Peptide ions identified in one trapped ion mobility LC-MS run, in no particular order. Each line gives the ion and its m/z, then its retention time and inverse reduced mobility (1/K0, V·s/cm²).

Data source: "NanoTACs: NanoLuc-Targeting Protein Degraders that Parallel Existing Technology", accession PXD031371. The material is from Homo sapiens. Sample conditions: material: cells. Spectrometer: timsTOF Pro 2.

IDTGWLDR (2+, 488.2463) RT 67.9 min; 1/K0 = 0.797
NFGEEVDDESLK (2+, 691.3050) RT 60.2 min; 1/K0 = 0.921
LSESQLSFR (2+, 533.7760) RT 58.4 min; 1/K0 = 0.831
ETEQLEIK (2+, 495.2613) RT 42.8 min; 1/K0 = 0.820
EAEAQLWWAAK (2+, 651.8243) RT 80.9 min; 1/K0 = 0.917
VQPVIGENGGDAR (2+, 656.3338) RT 42.0 min; 1/K0 = 0.892
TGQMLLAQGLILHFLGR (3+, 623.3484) RT 112.0 min; 1/K0 = 0.894
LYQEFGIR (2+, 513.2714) RT 63.9 min; 1/K0 = 0.836
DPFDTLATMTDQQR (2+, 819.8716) RT 92.4 min; 1/K0 = 1.027
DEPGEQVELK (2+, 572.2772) RT 47.4 min; 1/K0 = 0.864
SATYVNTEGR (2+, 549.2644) RT 33.8 min; 1/K0 = 0.850
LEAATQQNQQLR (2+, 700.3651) RT 38.2 min; 1/K0 = 0.932
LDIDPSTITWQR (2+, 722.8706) RT 88.6 min; 1/K0 = 0.975
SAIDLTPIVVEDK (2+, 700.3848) RT 85.7 min; 1/K0 = 0.967
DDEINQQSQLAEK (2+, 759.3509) RT 45.6 min; 1/K0 = 0.982
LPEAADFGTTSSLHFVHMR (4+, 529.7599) RT 83.6 min; 1/K0 = 0.818
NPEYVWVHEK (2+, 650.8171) RT 50.0 min; 1/K0 = 0.923
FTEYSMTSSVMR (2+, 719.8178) RT 69.4 min; 1/K0 = 0.952
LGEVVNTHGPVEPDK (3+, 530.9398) RT 48.8 min; 1/K0 = 0.815
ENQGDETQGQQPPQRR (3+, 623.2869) RT 11.6 min; 1/K0 = 0.789
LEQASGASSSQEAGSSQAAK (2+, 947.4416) RT 14.6 min; 1/K0 = 1.077
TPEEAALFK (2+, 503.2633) RT 56.3 min; 1/K0 = 0.810
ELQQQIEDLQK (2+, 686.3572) RT 62.0 min; 1/K0 = 0.949
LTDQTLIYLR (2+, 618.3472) RT 78.8 min; 1/K0 = 0.902
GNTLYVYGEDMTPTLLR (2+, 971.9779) RT 97.2 min; 1/K0 = 1.128
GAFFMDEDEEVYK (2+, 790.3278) RT 85.2 min; 1/K0 = 1.007
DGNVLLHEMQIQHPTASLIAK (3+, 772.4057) RT 87.0 min; 1/K0 = 0.944
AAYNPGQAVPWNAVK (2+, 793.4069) RT 75.9 min; 1/K0 = 1.009
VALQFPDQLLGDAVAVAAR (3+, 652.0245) RT 110.3 min; 1/K0 = 0.902
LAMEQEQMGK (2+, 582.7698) RT 42.8 min; 1/K0 = 0.861
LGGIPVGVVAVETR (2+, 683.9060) RT 83.7 min; 1/K0 = 0.954
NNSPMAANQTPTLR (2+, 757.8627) RT 49.5 min; 1/K0 = 0.961
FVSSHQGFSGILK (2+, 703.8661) RT 61.2 min; 1/K0 = 0.985
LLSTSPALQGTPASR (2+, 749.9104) RT 59.3 min; 1/K0 = 0.986
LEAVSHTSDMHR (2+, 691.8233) RT 14.3 min; 1/K0 = 0.961
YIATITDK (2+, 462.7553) RT 43.4 min; 1/K0 = 0.783
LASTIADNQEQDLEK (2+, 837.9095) RT 54.5 min; 1/K0 = 1.033
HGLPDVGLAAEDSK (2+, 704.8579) RT 56.6 min; 1/K0 = 0.964
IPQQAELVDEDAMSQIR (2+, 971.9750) RT 85.2 min; 1/K0 = 1.123
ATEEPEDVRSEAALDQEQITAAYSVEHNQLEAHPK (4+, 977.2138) RT 83.6 min; 1/K0 = 1.121
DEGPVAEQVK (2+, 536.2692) RT 39.6 min; 1/K0 = 0.833
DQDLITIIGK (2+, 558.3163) RT 85.3 min; 1/K0 = 0.874
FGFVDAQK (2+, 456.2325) RT 54.1 min; 1/K0 = 0.802
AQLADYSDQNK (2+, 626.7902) RT 38.8 min; 1/K0 = 0.903
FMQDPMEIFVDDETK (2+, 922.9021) RT 102.9 min; 1/K0 = 1.090
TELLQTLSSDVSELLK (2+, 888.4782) RT 114.2 min; 1/K0 = 1.150